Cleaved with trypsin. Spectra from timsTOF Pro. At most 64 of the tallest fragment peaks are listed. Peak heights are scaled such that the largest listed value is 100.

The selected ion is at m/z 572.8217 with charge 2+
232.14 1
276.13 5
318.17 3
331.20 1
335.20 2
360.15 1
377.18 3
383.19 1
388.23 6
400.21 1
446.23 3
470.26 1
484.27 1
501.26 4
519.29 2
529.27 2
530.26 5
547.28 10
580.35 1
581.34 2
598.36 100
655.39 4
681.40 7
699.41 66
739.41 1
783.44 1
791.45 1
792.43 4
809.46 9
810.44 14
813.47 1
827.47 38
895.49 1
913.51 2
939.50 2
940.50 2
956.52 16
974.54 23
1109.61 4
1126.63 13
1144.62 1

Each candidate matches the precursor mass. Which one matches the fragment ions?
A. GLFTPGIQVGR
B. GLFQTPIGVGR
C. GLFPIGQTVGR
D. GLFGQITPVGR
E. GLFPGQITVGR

GLFQTPIGVGR, labeled B.

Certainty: almost certain
Ion assignments: y2 (232.14); int. FQ (276.13); b3 (318.17); y3 (331.20); int. FQT (377.18); y4 (388.23); b4 (446.23); a5 (519.29); b5-H2O (529.27); b5-NH3 (530.26); b5 (547.28); y6-NH3 (581.34); y6 (598.36); y7-H2O (681.40); y7 (699.41); b7-H2O (739.41); y8-H2O (809.46); y8-NH3 (810.44); y8 (827.47); b9-H2O (895.49); b9 (913.51); y9-H2O (956.52); y9 (974.54)